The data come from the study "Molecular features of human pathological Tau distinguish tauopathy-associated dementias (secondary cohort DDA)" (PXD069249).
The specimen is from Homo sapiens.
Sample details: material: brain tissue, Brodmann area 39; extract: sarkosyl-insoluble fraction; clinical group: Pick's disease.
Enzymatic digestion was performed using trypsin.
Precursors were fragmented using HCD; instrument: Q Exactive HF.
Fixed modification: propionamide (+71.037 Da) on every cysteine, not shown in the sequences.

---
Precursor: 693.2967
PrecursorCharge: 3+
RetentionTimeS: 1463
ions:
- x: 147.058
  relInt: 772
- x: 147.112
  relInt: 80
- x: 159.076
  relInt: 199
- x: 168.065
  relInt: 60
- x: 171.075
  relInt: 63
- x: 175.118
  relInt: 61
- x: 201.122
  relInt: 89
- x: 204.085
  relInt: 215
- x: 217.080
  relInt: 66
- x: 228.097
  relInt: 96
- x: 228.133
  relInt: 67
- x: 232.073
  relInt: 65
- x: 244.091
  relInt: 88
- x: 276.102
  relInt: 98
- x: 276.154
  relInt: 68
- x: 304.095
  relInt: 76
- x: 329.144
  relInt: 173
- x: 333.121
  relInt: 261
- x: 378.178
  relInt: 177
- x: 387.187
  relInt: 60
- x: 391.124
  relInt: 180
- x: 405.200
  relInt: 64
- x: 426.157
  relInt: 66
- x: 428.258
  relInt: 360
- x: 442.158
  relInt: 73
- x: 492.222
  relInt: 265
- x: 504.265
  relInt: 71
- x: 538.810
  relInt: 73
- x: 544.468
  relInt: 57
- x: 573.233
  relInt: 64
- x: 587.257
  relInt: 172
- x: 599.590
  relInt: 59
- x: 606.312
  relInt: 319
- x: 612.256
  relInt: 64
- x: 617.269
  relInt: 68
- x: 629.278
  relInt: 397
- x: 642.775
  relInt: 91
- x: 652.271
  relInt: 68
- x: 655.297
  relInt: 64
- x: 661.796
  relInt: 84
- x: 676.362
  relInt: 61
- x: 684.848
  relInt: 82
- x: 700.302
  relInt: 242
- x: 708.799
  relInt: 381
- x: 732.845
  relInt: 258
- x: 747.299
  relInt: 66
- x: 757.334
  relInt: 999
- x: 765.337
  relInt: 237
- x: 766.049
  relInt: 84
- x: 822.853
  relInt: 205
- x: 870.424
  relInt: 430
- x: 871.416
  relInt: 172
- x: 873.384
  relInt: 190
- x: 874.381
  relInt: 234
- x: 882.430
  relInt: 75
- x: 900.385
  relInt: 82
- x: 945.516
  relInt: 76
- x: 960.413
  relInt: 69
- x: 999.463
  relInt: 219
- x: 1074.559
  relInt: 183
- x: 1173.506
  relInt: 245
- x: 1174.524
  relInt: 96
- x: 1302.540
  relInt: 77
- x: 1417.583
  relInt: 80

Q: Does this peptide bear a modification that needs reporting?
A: No, nothing to report.

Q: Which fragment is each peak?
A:
ion	m/z
y(1)	147.11
b(2)	159.08
int TD	217.08
int IN	228.13
int GC	232.07
int NE	244.09
int CT	276.10
int EC	304.10
b(3)	333.12
y(3)	378.18
int CTD	391.12
y(4)	492.22
y(10) 2+	587.26
y(5)-NH3	612.26
y(5)	629.28
y(11)-H2O 2+	642.78
y(12) 2+	708.80
y(7)	757.33
y(13) 2+	765.34
y(14) 2+	822.85
y(8)	870.42
y(15) 2+	873.38
y(16) 2+	960.41
y(9)	999.46
y(10)	1173.51
y(11)	1302.54

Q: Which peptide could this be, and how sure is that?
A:
  TGCTDINECEIGAHNCGK	0.99

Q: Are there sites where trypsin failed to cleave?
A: None were missed.